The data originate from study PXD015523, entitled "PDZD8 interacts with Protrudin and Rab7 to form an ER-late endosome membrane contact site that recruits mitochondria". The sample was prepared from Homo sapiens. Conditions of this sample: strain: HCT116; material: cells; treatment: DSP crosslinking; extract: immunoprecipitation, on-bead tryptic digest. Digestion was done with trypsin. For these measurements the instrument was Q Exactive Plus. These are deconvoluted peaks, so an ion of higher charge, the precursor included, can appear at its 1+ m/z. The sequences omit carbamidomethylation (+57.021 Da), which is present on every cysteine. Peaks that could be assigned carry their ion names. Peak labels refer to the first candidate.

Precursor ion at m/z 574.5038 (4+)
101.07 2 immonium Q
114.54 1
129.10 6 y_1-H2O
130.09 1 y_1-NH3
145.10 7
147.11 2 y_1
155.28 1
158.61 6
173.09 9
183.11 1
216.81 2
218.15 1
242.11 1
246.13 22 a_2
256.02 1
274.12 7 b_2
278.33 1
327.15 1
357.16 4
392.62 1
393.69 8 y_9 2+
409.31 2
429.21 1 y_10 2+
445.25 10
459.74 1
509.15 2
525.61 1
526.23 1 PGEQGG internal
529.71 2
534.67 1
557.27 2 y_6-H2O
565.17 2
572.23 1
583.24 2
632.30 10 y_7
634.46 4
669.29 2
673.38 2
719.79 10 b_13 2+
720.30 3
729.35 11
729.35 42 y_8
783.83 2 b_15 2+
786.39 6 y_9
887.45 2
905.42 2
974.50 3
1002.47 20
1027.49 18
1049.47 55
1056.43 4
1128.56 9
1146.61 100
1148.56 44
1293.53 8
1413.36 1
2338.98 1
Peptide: CLPGHKEEEDGEGAGPGEQGGGK - 0.90
Formula: C92H143N29O38S; Error: -0.4 ppm; Matched intensity: 25%; Backbone bonds with an ion: 6 of 22; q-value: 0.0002; Source protein: Steroid hormone receptor ERR1 (ESRRA, P11474); Position in protein: 46-68; Protein's organism: Homo sapiens; Observed mass: 2293.986 Da; Residues the ladder does not order: C1-L2, P3-G13, G17-G22